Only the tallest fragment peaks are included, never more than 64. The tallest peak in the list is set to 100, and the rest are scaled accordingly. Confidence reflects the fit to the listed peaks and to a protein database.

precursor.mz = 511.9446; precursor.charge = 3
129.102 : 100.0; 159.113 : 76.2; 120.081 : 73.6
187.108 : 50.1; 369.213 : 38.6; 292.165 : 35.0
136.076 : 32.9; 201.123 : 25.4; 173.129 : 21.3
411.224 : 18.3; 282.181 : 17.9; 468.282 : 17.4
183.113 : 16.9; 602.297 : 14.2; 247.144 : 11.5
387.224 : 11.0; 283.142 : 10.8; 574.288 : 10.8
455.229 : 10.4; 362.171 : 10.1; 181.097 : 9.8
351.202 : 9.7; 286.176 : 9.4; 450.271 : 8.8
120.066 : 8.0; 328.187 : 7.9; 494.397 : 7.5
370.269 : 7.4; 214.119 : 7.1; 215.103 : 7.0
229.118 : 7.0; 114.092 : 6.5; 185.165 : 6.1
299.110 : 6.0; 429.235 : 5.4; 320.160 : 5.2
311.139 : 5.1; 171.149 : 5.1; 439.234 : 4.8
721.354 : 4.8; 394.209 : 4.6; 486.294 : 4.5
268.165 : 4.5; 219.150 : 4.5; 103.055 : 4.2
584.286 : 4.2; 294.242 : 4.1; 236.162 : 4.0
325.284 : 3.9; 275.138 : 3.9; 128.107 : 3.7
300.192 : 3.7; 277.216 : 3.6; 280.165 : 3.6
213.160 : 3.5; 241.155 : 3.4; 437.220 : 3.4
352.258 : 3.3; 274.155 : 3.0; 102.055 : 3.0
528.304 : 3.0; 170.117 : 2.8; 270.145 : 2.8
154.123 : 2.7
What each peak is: 120.07 y1 | 411.22 y3 | 574.29 y4 | 721.35 y5 | 187.11 b2 | 286.18 b3 | 387.22 b4 | 486.29 b5 | 102.06 y1-H2O | 268.17 b3-H2O | 369.21 b4-H2O | 468.28 b5-H2O | 159.11 a2 | 173.13 int VT-CO | 183.11 int VT-H2O | 185.17 int VI-CO | 201.12 int VT | 213.16 int VI | 215.10 int DV | 219.15 int VF-CO | 229.12 int ID | 247.14 int VF | 282.18 int VVT-H2O | 283.14 int FY-CO | 292.17 int YK | 300.19 int VVT | 311.14 int FY | 328.19 int VID | 362.17 int DVF | 429.24 int TVID | 439.23 int FYK | 455.23 int YKY | 602.30 int FYKY | 120.08 immonium F | 136.08 immonium Y
First choice: SVVTVIDVFYKYT
How sure: 0.99
Not ruled out: none found
Modified residues: none
Formula: C74H112N14O21
Monoisotopic mass: 1532.8126 Da
Mass error: -0.4 ppm
Intensity explained: 71%
Bond coverage: 8 of 12
Species: Homo sapiens
Stretches of unproven order: S1-V2, I6-V8, K11-Y12

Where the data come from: The material is from Homo sapiens. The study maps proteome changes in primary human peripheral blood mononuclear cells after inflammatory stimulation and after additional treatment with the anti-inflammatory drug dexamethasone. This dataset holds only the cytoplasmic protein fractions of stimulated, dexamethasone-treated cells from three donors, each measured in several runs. Sample details: material: peripheral blood mononuclear cells; treatment: inflammatory stimulation plus dexamethasone; extract: cytoplasmic proteins. Fragmentation was done with HCD.